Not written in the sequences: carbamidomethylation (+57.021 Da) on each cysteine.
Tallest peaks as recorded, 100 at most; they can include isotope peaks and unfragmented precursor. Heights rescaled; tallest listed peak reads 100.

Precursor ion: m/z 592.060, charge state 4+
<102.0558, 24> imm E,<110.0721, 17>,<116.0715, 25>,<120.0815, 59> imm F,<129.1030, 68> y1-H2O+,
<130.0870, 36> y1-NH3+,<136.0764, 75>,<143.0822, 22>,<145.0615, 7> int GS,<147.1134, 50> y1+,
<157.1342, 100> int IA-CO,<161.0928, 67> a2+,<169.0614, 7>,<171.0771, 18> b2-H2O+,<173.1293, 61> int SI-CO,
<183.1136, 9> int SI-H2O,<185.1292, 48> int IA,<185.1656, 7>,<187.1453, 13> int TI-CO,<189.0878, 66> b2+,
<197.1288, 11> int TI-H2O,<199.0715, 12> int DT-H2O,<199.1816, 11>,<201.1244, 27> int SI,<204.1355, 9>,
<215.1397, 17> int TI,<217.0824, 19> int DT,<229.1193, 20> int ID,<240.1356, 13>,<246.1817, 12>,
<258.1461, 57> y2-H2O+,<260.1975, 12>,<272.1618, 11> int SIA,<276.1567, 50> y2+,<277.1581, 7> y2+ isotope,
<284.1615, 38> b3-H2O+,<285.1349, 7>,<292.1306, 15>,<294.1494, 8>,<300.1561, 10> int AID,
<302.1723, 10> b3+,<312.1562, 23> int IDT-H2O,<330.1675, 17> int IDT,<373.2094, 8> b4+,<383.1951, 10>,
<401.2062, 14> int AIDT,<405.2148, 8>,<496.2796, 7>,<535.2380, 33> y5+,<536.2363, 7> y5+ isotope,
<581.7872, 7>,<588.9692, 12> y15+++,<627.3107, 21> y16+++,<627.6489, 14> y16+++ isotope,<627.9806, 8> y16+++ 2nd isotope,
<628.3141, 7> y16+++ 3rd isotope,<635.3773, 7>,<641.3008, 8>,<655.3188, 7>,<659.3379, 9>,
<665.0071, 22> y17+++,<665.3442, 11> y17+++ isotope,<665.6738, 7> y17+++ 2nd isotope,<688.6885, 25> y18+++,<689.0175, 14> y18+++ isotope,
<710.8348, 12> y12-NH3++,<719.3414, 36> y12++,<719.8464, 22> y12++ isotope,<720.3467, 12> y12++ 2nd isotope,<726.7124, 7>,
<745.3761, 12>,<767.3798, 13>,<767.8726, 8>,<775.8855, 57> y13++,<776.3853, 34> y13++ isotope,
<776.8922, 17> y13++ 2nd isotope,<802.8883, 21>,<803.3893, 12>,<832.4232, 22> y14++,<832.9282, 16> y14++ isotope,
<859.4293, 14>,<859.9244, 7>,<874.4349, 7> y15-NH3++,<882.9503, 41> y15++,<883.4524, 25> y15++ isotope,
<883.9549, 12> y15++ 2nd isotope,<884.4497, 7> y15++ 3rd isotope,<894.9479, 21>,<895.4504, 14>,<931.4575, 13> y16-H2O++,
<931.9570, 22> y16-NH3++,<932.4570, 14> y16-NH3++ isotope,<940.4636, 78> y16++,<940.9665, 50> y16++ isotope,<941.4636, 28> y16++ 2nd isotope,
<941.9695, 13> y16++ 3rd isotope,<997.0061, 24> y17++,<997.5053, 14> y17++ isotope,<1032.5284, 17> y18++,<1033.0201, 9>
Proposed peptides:
- TSIAIDTIINQKRFNDGSDEK 0.99
Elemental formula: C100H165N29O37
Theoretical neutral mass: 2364.1921 Da
Protein's organism: Homo sapiens
Precursor neutral mass: 2364.211 Da

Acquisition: This one is from Homo sapiens. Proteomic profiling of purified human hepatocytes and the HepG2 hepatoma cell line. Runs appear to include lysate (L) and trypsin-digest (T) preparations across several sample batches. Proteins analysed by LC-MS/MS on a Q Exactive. The sample: method: Q Exactive, LC-MS/MS. The sample was digested using trypsin. Fragmentation method: HCD.